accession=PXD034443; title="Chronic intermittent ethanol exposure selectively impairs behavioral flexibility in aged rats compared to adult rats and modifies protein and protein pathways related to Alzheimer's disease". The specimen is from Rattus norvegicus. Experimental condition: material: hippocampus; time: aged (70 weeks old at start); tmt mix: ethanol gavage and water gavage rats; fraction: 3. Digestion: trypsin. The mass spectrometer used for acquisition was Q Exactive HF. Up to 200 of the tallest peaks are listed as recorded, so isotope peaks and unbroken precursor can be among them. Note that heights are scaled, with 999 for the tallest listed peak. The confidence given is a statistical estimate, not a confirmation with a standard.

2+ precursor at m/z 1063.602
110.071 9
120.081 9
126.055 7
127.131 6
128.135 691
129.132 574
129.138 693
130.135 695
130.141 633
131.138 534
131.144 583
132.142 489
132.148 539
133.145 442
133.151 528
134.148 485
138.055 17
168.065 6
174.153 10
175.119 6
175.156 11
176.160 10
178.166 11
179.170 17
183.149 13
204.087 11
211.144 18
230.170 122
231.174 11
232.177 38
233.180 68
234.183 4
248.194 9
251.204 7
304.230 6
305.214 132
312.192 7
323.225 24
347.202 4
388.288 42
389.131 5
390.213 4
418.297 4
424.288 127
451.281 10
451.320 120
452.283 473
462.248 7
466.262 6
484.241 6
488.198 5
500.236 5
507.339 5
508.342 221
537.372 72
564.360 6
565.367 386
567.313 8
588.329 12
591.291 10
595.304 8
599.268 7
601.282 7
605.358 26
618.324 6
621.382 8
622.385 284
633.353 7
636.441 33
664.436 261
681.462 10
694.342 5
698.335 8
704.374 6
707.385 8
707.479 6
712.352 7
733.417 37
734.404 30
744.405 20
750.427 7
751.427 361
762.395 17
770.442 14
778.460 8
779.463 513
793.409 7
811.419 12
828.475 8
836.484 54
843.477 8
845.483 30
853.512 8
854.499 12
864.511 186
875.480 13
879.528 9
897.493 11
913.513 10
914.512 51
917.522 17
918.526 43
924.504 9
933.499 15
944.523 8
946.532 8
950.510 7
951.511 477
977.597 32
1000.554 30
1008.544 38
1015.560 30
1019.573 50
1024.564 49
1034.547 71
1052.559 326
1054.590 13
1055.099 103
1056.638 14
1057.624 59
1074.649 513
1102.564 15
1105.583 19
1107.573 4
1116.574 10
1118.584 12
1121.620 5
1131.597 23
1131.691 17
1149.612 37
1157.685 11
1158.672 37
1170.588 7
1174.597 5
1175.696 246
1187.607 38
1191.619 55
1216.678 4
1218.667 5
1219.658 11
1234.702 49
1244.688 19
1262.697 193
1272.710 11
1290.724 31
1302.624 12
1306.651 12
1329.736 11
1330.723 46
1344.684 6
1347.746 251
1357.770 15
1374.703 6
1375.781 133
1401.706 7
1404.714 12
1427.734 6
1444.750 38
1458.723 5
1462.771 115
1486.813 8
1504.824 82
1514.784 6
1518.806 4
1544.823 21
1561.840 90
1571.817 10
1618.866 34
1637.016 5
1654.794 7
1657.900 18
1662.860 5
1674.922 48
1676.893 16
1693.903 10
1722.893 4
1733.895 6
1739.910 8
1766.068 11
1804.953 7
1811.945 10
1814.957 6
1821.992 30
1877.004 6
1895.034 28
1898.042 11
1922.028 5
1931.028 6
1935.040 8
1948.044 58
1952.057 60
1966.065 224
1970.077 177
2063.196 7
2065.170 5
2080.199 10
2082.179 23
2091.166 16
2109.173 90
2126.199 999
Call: (tmtpro)-FIVDGDTPLIENGK(tmtpro)
Posterior probability: 0.99
PTMs: a TMTpro tag on the N-terminus and a TMTpro tag on K14 | Protein's organism: Rattus norvegicus | Neutral mass: 2125.189 Da | Order taken from the database: none
Identified fragments: imm(F) = 120.081, reporter ion = 127.131, reporter ion = 128.135, reporter ion = 129.132, reporter ion = 129.138, reporter ion = 130.135, reporter ion = 130.141, reporter ion = 131.138, reporter ion = 131.144, reporter ion = 132.142, reporter ion = 132.148, reporter ion = 133.145, reporter ion = 133.151, reporter ion = 134.148, int(PL-CO) = 183.149, int(PL) = 211.144, intact tag = 305.214, int(TPL) = 312.192, int(DGDT) = 389.131, a1 = 424.288, y1 = 451.320, b1 = 452.283, y2 = 508.342, a2 = 537.372, b2 = 565.367, int(PLIEN) = 567.313, y3-NH3 = 605.358, y3 = 622.385, a3 = 636.441, b3 = 664.436, y4-H2O = 733.417, y4-NH3 = 734.404, y4 = 751.427, b4 = 779.463, b5 = 836.484, y5 = 864.511, b6-H2O = 933.499, b6 = 951.511, y6 = 977.597, a7 = 1024.564, b7-H2O = 1034.547, b7 = 1052.559, prec-H2O^2 = 1054.590, prec-NH3^2 = 1055.099, y7-H2O = 1056.638, y7-NH3 = 1057.624, y7 = 1074.649, a8 = 1121.620, b8-H2O = 1131.597, b8 = 1149.612, y8-H2O = 1157.685, y8-NH3 = 1158.672, y8 = 1175.696, a9 = 1234.702, b9-H2O = 1244.688, b9 = 1262.697, y9-H2O = 1272.710, y9 = 1290.724, y10-H2O = 1329.736, y10-NH3 = 1330.723, y10 = 1347.746, b10-H2O = 1357.770, b10 = 1375.781, y11-H2O = 1444.750, y11 = 1462.771, b11-H2O = 1486.813, b11 = 1504.824, y12-NH3 = 1544.823, y12 = 1561.840, b12 = 1618.866, y13 = 1674.922, prec = 2126.199